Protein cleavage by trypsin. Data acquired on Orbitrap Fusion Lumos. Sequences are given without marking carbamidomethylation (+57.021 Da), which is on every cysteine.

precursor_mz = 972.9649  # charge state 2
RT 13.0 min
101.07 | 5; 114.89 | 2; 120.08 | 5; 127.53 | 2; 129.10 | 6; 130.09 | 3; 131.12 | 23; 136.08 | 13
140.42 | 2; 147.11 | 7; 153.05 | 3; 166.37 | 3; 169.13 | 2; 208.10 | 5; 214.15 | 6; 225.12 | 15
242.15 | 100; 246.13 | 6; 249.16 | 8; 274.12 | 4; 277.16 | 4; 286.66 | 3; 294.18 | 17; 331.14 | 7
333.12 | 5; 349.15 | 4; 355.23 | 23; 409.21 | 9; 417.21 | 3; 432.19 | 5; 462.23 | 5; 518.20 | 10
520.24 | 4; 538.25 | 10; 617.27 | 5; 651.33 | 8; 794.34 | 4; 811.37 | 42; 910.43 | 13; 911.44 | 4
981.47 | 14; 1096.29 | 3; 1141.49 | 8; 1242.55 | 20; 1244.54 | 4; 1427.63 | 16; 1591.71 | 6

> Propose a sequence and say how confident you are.
LQLYGQTCAVCLEDFK - confident

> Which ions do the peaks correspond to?
242.15 [b2], 811.37 [y6], 355.23 [b3], 1242.55 [y10], 294.18 [y2], 1427.63 [y12], 225.12 [b2-17], 981.47 [y8], 910.43 [y7], 136.08 [Y immonium], 538.25 [y4], 409.21 [y3], 651.33 [y5], 1141.49 [y9], 331.14 [internal-CAV], 147.11 [y1], 214.15 [a2], 129.10 [y1-18], 246.13 [internal-CL-28], 432.19 [internal-TCAV], 120.08 [F immonium], 101.07 [Q immonium], 333.12 [internal-TCA], 462.23 [internal-QLYG], 520.24 [y4-18], 349.15 [internal-YGQ], 274.12 [internal-CL], 277.16 [y2-17], 794.34 [y6-17], 130.09 [y1-17]

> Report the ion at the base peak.
Peak m/z 242.15 -> b2: the first 2 residues (LQ), charge 1+.

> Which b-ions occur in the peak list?
b2 and b3.

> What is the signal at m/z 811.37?
You are looking at y6 at m/z 811.37, which corresponds to the last 6 residues (CLEDFK), charge 1+.